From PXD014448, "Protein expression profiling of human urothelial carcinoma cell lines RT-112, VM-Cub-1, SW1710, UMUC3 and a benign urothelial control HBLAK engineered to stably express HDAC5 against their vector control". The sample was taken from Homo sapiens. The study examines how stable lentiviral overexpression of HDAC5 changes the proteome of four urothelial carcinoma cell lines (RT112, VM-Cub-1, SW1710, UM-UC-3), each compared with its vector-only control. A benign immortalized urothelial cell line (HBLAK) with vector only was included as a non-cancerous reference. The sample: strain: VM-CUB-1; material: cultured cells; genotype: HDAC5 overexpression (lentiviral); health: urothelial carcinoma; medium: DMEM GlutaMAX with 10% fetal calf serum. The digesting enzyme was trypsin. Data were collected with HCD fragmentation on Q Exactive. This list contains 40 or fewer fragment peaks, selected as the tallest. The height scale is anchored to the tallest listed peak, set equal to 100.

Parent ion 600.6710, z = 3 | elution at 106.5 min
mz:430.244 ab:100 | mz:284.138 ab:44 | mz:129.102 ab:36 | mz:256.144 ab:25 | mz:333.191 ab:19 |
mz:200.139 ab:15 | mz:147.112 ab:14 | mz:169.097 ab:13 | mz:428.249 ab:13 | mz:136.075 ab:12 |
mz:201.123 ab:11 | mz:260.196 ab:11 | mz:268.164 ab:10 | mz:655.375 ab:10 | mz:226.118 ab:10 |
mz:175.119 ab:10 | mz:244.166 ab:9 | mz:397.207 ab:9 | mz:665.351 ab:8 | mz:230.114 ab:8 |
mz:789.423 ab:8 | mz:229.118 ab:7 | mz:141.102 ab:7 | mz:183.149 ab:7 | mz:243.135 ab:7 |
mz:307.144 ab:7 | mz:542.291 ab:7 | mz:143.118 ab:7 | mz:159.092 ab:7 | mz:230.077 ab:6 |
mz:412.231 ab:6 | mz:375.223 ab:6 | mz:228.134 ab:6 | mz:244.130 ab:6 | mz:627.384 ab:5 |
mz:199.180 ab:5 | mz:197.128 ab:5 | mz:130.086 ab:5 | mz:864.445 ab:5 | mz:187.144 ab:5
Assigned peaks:
260.196	y2+ +KL
375.223	y3+ +D
864.445	y7+
228.134	b2+ +[+57.0215]-GL
542.291	b5+ +KEG
655.375	b6+ +I
200.139	a2+
627.384	a6+
ID: [+57.0215]-GLKEGIPALDNFLDKL [0.35]; something unlisted [0.65]
Neutral mass: 1798.991 Da